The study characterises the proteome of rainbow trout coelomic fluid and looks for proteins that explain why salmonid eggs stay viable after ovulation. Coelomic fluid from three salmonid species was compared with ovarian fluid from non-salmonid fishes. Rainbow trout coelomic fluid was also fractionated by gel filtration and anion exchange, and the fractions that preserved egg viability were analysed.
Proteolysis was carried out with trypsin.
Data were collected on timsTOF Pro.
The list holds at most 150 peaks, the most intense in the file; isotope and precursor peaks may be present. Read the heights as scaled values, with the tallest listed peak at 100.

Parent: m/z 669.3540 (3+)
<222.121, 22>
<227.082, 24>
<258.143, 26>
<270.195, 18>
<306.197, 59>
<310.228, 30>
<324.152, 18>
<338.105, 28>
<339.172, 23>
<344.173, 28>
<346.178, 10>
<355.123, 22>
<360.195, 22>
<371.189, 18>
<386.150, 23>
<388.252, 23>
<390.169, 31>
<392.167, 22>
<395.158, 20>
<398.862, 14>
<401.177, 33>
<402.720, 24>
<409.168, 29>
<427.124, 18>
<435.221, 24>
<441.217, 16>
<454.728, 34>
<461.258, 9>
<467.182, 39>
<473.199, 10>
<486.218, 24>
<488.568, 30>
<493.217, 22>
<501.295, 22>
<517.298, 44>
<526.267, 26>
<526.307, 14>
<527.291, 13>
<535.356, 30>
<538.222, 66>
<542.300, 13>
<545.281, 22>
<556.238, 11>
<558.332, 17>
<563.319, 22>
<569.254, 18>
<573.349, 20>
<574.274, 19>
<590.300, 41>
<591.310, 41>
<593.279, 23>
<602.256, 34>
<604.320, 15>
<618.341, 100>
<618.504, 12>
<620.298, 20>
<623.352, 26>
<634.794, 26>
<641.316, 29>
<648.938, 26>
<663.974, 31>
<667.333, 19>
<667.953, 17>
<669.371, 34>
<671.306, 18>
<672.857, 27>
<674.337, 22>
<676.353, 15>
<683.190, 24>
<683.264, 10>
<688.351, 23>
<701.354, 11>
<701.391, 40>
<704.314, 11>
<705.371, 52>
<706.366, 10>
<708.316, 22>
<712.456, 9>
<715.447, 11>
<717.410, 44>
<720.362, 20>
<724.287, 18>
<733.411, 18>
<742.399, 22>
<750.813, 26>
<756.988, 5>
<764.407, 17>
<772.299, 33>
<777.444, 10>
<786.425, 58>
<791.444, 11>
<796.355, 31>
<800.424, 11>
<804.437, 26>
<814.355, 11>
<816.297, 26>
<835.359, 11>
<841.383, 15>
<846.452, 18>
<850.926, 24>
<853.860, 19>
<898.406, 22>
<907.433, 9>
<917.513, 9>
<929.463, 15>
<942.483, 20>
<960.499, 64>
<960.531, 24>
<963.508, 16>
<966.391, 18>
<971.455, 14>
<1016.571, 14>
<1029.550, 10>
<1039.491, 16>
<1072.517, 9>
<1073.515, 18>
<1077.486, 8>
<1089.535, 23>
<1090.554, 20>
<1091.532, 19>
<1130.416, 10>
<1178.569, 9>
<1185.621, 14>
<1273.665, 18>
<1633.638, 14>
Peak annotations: y3 = 388.252 | y4 = 517.298 | y5 = 618.341 | y6 = 717.410 | y7 = 846.452 | y8 = 960.499 | y9 = 1089.535 | y9++ = 545.281 | b5 = 590.300 | b7 = 804.437 | b8 = 917.513 | y2-NH3 = 258.143 | y8-H2O = 942.483 | y9-NH3 = 1072.517 | b7-H2O = 786.425 | int ELQ = 371.189 | int MM(ox)I = 392.167 | int LENE = 486.218
Likeliest peptide: IVVMM(ox)ITLENEVTELQK [60%]; else IVVM(ox)MITLENEVTELQK [40%]
These differ only in where the modification sits.
Precursor neutral mass: 2005.040 Da